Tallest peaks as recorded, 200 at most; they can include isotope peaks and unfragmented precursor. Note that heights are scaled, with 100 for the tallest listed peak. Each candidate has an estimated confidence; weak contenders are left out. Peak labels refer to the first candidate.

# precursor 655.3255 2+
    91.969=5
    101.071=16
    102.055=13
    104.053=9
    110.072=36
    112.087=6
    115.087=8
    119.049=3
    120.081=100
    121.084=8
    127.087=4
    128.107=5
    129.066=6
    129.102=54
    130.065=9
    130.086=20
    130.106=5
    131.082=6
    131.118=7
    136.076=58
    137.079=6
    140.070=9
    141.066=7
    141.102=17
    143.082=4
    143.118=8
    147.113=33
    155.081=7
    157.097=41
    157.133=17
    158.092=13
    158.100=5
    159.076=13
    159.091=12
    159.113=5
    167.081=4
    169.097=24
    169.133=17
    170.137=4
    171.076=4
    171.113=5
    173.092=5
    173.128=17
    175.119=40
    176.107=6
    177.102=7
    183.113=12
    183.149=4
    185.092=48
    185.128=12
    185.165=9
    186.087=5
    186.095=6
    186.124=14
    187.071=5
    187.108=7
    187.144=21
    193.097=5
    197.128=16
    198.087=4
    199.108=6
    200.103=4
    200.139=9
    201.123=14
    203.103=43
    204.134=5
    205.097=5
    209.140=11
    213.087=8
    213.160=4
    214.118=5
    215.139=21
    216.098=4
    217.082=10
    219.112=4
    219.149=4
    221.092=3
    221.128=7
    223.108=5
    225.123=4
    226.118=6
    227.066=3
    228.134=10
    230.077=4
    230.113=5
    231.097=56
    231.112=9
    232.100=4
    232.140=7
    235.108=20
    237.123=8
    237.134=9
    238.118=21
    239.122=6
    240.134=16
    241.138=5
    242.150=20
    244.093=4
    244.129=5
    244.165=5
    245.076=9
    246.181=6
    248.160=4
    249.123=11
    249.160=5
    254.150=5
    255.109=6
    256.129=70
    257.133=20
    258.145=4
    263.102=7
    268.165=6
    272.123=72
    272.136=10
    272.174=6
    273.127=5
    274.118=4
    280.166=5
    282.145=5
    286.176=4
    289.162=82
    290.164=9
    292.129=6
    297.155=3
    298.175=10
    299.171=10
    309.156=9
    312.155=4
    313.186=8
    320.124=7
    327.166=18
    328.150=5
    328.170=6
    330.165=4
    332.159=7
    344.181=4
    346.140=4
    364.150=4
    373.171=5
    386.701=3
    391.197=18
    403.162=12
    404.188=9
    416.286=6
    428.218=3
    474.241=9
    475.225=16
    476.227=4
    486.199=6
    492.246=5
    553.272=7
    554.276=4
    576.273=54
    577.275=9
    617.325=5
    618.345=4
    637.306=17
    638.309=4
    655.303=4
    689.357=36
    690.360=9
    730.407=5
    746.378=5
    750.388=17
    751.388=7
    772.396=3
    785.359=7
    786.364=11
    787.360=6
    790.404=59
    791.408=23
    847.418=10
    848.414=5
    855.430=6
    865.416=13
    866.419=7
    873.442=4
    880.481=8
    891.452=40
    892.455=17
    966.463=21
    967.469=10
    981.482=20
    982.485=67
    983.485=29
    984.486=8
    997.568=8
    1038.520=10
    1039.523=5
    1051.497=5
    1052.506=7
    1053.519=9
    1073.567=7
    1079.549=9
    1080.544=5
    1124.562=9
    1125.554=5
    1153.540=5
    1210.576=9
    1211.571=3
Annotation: 175.119 = y1, 289.162 = y2, 404.188 = y3, 475.225 = y4, 576.273 = y5, 689.357 = y6, 790.404 = y7, 891.452 = y8, 1038.520 = y9, 1153.540 = y10, 1210.576 = y11, 157.097 = b2, 272.123 = b3, 158.092 = y1-NH3, 272.136 = y2-NH3, 772.396 = y7-H2O, 386.701 = y7-H2O++, 873.442 = y8-H2O, 129.102 = a2, 244.129 = a3, 268.165 = internal LTA-H2O, 286.176 = internal LTA, 320.124 = internal GDF, 346.140 = internal DFT-H2O, 364.150 = internal DFT, 112.087 = immonium R-NH3, 120.081 = immonium F, 121.084 = immonium F isotope, 130.106 = a2 isotope, 158.100 = b2 isotope, 273.127 = b3 isotope, 290.164 = y2 isotope, 476.227 = y4 isotope, 577.275 = y5 isotope, 690.360 = y6 isotope, 791.408 = y7 isotope, 892.455 = y8 isotope, 1039.523 = y9 isotope, 1211.571 = y11 isotope
Assignment: VGDFTTLTADNR, confident
Chemical formula: C55H88N16O21
Precursor mass error: +4.2 ppm
Share of listed intensity explained: 32%
Cleavages seen: 11 of 11

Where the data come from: enzyme=trypsin. Acquisition details: instrument Q Exactive, fragmentation HCD.